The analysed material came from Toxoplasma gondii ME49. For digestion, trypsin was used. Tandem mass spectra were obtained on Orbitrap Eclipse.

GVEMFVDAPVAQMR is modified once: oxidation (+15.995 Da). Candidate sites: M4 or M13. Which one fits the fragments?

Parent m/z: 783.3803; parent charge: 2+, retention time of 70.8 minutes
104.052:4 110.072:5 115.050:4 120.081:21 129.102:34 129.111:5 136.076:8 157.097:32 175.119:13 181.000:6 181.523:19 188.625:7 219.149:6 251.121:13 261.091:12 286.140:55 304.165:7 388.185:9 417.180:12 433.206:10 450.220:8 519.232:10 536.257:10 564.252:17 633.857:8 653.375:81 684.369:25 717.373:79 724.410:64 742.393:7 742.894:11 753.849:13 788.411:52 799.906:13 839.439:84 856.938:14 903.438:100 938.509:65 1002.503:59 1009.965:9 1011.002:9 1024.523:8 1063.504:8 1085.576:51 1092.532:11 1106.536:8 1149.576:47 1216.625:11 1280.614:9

The modification is on M13: GVEMFVDAPVAQM(+15.99)R. y6 at 717.373, y8 at 903.438 and y9 at 1002.503 can be explained by M13 but not by M4.

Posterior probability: 0.99
Annotation: 104.05 Imm-M, 120.08 Imm-F, 129.10 a2, 157.10 b2, 175.12 y1, 261.09 int EM, 286.14 b3, 417.18 b4, 433.21 int FVDA, 450.22 y3, 536.26 a5, 564.25 b5, 653.38 y6-64, 717.37 y6, 724.41 y7-64, 788.41 y7, 839.44 y8-64, 903.44 y8, 938.51 y9-64, 1002.50 y9, 1085.58 y10-64, 1149.58 y10, 1216.63 y11-64, 1280.61 y11